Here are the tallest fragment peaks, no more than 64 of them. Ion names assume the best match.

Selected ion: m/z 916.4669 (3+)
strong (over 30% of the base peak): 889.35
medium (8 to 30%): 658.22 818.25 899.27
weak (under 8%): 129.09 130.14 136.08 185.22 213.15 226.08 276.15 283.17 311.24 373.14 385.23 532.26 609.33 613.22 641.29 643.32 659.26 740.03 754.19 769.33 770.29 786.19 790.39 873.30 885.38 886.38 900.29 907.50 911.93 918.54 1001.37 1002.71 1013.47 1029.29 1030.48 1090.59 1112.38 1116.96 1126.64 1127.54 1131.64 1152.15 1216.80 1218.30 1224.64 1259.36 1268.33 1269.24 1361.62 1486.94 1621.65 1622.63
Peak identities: [(373.14, "y3"), (658.22, "y6"), (786.19, "y7"), (885.38, "y8"), (1013.47, "y9"), (1268.33, "y23++"), (213.15, "b2"), (1029.29, "b9"), (769.33, "y7-NH3"), (659.26, "y6 isotope"), (1030.48, "b9 isotope")]
Potential peptides:
1. VITSDDLREPPPGEDLQVQPSTPTR, 0.99
Mods: none; Monoisotopic mass: 2746.3774 Da; Share of listed intensity explained: 17%; Bond coverage: 7 of 24; Order not shown by the fragments: V1-I2, T3-E9, P10-L16, P20-T22, P23-R25

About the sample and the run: organism=Xenopus laevis. For digestion, trypsin was used. The spectra come from Orbitrap Fusion, and fragmentation was by HCD. MS2 resolution: low (0.5 m/z tolerance).